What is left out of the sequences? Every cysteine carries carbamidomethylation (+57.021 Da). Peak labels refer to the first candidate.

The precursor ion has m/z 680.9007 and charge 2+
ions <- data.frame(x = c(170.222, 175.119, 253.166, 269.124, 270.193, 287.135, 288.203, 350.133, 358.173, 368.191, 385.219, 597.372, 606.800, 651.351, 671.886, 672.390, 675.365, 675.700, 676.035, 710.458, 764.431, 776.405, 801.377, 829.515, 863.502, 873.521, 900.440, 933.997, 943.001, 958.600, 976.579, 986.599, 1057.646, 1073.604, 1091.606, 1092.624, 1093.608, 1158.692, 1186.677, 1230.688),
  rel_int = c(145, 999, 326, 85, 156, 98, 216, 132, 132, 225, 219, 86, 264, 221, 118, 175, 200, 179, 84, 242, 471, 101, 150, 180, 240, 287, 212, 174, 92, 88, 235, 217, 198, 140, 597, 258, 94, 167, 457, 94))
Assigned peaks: 175.119 (y1), 651.351 (y5), 764.431 (y6), 863.502 (y7), 976.579 (y8), 1091.606 (y9), 270.193 (b2), 385.219 (b3), 597.372 (b5), 710.458 (b6), 873.521 (b7), 986.599 (b8), 1057.646 (b9), 1186.677 (b10), 287.135 (y2-NH3), 358.173 (y3-NH3), 1073.604 (y9-H2O), 1230.688 (y10-NH3), 253.166 (b2-NH3), 368.191 (b3-NH3), 1158.692 (a10), 671.886 (precursor-H2O^2), 672.390 (precursor-NH3^2)
Peptide matches:
1. LRDLVIYLAER | 99%
Error: -0.4 ppm; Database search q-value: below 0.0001; Protein's organism: Aquifex aeolicus; Precursor neutral mass: 1359.787 Da; Order taken from the database: L1-R2

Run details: Organism: Aquifex aeolicus. Experimental condition: strain: VF5; material: cells; medium: SME mineral medium with H2/CO2 and thiosulfate; time: late exponential phase; extract: soluble fraction. Peptides were produced with trypsin as the protease. The instrument was Q Exactive, and the fragmentation method was HCD.